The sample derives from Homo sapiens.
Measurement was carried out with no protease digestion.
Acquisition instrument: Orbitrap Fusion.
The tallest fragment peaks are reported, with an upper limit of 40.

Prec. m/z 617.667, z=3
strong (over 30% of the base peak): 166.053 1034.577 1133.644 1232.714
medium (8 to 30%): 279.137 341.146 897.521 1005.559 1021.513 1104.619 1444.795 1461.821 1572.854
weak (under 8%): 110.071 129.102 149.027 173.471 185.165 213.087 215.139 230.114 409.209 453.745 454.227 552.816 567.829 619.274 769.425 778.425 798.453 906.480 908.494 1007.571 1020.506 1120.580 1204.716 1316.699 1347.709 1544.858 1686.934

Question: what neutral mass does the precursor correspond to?
Neutral mass: 1849.979 Da; formula: (m/z − 1.00728) × 3.

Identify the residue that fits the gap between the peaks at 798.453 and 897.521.
A difference of 99.068 is observed; it matches valine (V), residue mass 99.068.

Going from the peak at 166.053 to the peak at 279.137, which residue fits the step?
Gap of 113.084 observed, consistent with residue mass 113.084 for leucine or isoleucine (L/I).

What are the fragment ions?
H immonium = 110.071, y1 = 166.053, internal-PD = 213.087, y2-CH4SO = 215.139, y2 = 279.137, internal-PDQ = 341.146, internal-PDQL = 454.227, y5 = 619.274, b14-NH3²⁺ = 778.425, b7 = 798.453, b8 = 897.521, b9 = 1034.577, b10 = 1133.644, a11 = 1204.716, b11 = 1232.714, b13 = 1444.795, a14 = 1544.858, b14 = 1572.854

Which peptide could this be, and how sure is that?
{"KPPQYIAVHVVPDQLM[Oxidation]": "confident, 99%"}

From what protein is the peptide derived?
Macrophage migration inhibitory factor (MIF, P14174), residues 33 to 48.